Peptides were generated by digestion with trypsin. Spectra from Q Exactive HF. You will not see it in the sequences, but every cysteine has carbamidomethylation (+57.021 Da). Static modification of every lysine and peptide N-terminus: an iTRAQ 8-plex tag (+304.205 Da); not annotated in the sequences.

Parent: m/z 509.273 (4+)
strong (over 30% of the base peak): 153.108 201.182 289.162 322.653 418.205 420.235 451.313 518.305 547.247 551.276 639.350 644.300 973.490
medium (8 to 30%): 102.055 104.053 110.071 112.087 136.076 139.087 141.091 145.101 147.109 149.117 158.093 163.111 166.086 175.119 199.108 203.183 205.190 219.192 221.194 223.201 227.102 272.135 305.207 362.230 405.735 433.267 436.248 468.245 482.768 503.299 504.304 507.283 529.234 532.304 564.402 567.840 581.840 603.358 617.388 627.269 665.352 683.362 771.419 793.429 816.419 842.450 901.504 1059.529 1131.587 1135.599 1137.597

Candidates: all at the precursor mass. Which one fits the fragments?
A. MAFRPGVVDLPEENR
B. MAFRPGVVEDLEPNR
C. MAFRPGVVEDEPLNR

Option A.

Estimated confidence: firm
Interpreted peaks: 644.300 = y5 | 639.350 = b9^2+ | 547.247 = y4 | 322.653 = y5^2+ | 289.162 = y2 | 418.205 = y3 | 532.304 = b7^2+ | 175.119 = y1 | 482.768 = b6^2+ | 199.108 = PE-CO internal | 436.248 = b1 | 104.053 = immonium M | 529.234 = y4-H2O | 227.102 = PE internal | 272.135 = y2-NH3 | 102.055 = immonium E | 793.429 = b4-NH3 | 627.269 = y5-NH3 | 158.093 = y1-NH3 | 581.840 = b8^2+ | 112.087 = immonium R-NH3 | 468.245 = PGVVD internal | 405.735 = b4^2+